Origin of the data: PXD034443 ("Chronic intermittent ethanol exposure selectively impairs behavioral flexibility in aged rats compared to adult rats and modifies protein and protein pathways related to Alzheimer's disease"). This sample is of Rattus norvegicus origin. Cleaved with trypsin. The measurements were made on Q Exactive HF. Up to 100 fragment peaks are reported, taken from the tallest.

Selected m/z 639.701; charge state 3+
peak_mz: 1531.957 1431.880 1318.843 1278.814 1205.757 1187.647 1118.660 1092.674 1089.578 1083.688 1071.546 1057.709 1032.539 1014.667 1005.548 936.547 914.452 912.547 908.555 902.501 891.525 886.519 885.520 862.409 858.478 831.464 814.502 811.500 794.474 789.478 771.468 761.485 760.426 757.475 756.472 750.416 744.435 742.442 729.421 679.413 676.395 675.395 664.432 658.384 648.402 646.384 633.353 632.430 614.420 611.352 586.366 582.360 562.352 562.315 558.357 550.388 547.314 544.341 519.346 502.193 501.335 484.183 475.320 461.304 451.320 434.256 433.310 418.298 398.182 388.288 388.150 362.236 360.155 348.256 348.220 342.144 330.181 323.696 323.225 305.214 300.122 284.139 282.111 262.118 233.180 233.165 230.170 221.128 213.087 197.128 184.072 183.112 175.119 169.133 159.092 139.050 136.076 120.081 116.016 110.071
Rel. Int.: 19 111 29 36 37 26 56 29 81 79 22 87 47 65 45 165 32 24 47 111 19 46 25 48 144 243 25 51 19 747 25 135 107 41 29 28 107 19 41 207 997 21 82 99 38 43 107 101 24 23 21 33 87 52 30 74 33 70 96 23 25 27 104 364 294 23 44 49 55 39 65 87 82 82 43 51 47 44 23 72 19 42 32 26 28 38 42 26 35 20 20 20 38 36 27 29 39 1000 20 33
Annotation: 451.320 [y(1)], 550.388 [y(2)], 664.432 [y(3)], 811.500 [y(4)], 912.547 [y(5)], 362.236 [b(1)], 461.304 [b(2)], 558.357 [b(3)], 744.435 [b(4)], 858.478 [b(5)], 1005.548 [b(6)], 794.474 [y(4)-NH3], 1089.578 [b(7)-NH3], 433.310 [a(2)], 398.182 [int(PWN)], 120.081 [imm. F], 159.092 [imm. W], 305.214 [cleaved tag]
Possible peptides:
- (tmtpro)-GVPWNFTFNVK(tmtpro) (99%)
Monoisotopic mass: 1916.0805 Da
Neutral mass: 1916.081 Da
Stretches of unproven order: none